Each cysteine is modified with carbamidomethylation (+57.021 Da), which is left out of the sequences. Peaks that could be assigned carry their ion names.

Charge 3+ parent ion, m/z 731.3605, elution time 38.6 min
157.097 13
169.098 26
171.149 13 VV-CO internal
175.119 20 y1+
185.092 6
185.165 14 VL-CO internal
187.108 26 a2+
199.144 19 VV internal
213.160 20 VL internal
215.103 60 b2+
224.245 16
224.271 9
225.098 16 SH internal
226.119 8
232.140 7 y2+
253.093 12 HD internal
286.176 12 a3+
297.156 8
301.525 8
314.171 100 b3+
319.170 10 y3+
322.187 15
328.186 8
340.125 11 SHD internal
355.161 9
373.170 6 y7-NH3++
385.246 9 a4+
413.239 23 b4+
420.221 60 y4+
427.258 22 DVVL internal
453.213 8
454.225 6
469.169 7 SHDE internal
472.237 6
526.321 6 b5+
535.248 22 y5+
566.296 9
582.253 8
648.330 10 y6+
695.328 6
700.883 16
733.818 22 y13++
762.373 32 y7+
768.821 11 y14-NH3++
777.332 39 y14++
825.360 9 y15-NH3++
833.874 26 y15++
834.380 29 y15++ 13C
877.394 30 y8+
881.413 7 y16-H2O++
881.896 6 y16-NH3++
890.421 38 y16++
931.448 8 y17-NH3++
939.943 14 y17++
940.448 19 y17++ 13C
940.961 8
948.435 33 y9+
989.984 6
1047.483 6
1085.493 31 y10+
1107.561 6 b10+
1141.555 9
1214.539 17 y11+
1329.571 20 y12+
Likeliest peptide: VDVVLLSHDEHADNLDTSGR (prob. 99%)
Modified residues: none
Formula: C91H146N28O35
Calculated monoisotopic mass: 2191.0505 Da
Precursor mass error: +4.2 ppm
Matched intensity: 81%
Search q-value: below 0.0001
Observed mass: 2191.060 Da

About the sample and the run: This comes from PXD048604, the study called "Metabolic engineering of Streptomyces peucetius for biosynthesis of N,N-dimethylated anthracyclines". Derived from Streptomyces peucetius subsp. caesius. Enzymatic digestion was performed using trypsin. Recorded with HCD fragmentation (instrument: Q Exactive HF).